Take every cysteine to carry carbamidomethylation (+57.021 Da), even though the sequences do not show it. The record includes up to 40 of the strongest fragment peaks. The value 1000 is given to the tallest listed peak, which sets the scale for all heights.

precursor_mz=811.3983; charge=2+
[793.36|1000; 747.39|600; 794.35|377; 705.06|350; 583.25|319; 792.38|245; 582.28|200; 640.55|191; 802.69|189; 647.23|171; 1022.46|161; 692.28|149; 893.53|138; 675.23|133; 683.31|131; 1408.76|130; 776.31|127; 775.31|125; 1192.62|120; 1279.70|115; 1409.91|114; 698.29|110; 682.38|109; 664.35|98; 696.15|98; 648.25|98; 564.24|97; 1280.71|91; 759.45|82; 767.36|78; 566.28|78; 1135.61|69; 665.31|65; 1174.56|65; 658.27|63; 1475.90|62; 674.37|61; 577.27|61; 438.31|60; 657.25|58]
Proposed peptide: NVESGLETSKETAEK
Assignment confidence: 99%
PTMs: none; Formula: C66H112N18O29; Error: -1.4 ppm; Order taken from the database: N1-V2, S9-K10, E11-E14
Fragment ions:
[793.36|1000 [n/a]; 747.39|600 [n/a]; 794.35|377 [n/a]; 705.06|350 [y13^2+]; 583.25|319 [b6-17]; 792.38|245 [y7]; 582.28|200 [b6-18]; 640.55|191 [y12^2+]; 802.69|189 [prec-18^2+]; 647.23|171 [n/a]; 1022.46|161 [y9]; 692.28|149 [n/a]; 893.53|138 [y8]; 675.23|133 [n/a]; 683.31|131 [n/a]; 1408.76|130 [y13]; 776.31|127 [n/a]; 775.31|125 [y7-17]; 1192.62|120 [y11]; 1279.70|115 [y12]; 1409.91|114 [y13 isotope]; 698.29|110 [n/a]; 682.38|109 [n/a]; 664.35|98 [n/a]; 696.15|98 [n/a]; 648.25|98 [n/a]; 564.24|97 [n/a]; 1280.71|91 [y12 isotope]; 759.45|82 [n/a]; 767.36|78 [n/a]; 566.28|78 [n/a]; 1135.61|69 [y10]; 665.31|65 [n/a]; 1174.56|65 [n/a]; 658.27|63 [n/a]; 1475.90|62 [b14]; 674.37|61 [n/a]; 577.27|61 [y5]; 438.31|60 [y8-18^2+]; 657.25|58 [n/a]]

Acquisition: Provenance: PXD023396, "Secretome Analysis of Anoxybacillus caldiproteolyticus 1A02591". Origin (species): Thermaerobacillus caldiproteolyticus. Conditions of this sample: strain: 1A02591; material: culture supernatant (secretome); medium: casein medium (0.3% casein, 0.2% yeast extract, artificial seawater, pH 7.5); time: 12 h growth at 55°C; extract: TCA/acetone precipitated proteins, trypsin digest; genome: JAEILW000000000. The sample was digested using trypsin. Peptides were fragmented with CID and the spectra were recorded on LTQ Orbitrap Elite. MS2 resolution: low (0.5 m/z tolerance).